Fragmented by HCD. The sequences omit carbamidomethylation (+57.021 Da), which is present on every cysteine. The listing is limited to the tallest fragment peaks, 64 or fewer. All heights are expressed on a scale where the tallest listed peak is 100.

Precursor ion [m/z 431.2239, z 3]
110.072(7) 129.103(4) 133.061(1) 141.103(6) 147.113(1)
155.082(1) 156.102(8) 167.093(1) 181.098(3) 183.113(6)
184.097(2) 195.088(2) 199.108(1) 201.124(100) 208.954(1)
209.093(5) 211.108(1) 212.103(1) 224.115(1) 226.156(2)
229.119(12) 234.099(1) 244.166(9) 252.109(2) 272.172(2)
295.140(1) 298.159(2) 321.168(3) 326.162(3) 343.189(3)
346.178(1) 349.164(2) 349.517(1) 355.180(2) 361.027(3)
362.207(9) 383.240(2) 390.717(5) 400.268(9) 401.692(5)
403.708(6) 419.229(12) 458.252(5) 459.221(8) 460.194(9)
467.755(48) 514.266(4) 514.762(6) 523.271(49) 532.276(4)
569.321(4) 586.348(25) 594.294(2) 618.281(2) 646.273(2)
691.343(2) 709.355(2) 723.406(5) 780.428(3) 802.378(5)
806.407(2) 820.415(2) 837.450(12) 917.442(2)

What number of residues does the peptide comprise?
11 residues long.

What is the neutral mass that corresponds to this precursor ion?
1290.650 Da, from (m/z − 1.00728) × 3.

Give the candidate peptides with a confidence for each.
DIEPGGHWRPK 99%

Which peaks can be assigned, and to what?
147.113 is y1, 244.166 is y2, 400.268 is y3, 586.348 is y4, 723.406 is y5, 362.207 is y5++, 780.428 is y6, 390.717 is y6++, 837.450 is y7, 419.229 is y7++, 467.755 is y8++, 532.276 is y9++, 229.119 is b2, 129.103 is y1-H2O, 226.156 is y2-H2O, 383.240 is y3-NH3, 569.321 is y4-NH3, 820.415 is y7-NH3, 523.271 is y9-H2O++, 211.108 is b2-H2O, 201.124 is a2, 155.082 is int PG, 167.093 is int GH-CO, 195.088 is int GH, 212.103 is int PGG, 252.109 is int GGH, 343.189 is int WR, 349.164 is int PGGH, 691.343 is int PGGHWR, 110.072 is immonium H

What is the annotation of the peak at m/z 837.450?
m/z 837.450 is identified as y7, representing the last 7 residues (GGHWRPK), charge 1+.

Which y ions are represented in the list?
y1, y2, y3, y4, y5, y6, y7, y8 and y9.

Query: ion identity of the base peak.
At m/z 201.124 the ion is a2, which denotes the first 2 residues (DI), charge 1+, minus CO.

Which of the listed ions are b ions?
b2.